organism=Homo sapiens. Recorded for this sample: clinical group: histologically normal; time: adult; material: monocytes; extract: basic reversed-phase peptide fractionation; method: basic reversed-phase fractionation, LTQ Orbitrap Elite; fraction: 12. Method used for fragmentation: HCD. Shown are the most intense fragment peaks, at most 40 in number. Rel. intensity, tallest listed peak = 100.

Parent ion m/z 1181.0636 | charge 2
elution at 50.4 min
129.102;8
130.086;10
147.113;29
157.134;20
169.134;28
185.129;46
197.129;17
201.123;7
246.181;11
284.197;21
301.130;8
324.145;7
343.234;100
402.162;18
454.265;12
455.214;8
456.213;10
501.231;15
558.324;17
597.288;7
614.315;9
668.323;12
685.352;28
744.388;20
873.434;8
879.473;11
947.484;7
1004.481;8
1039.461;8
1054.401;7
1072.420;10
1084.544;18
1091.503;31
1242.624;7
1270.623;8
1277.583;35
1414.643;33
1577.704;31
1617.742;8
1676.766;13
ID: ALVTDNAVYHWSMEGESQPVK [near certain, 99%]
PTMs: none
Explained intensity: 91%
Backbone bonds with an ion: 15 of 20
From protein: Clathrin heavy chain 1 (CLTC, Q00610)
Location: 120-140
Species: Homo sapiens
Fragment matches: y1 (147.113), y2 (246.181), y3 (343.234), y5 (558.324), y7 (744.388), y8 (873.434), y9 (1004.481), y10 (1091.503), y11 (1277.583), y12 (1414.643), y13 (1577.704), y14 (1676.766), y18^2+ (1039.461), b2 (185.129), b3 (284.197), b6 (614.315), b7 (685.352), b9 (947.484), b10 (1084.544), b11 (1270.623), b14 (1617.742), y1-H2O (129.102), y1-NH3 (130.086), y4-NH3 (454.265), b6-NH3 (597.288), b7-NH3 (668.323), a2 (157.134), a11 (1242.624), internal-PV-CO (169.134), internal-PV (197.129), internal-VT (201.123), internal-YH (301.130), internal-HW (324.145), internal-TDNA (402.162)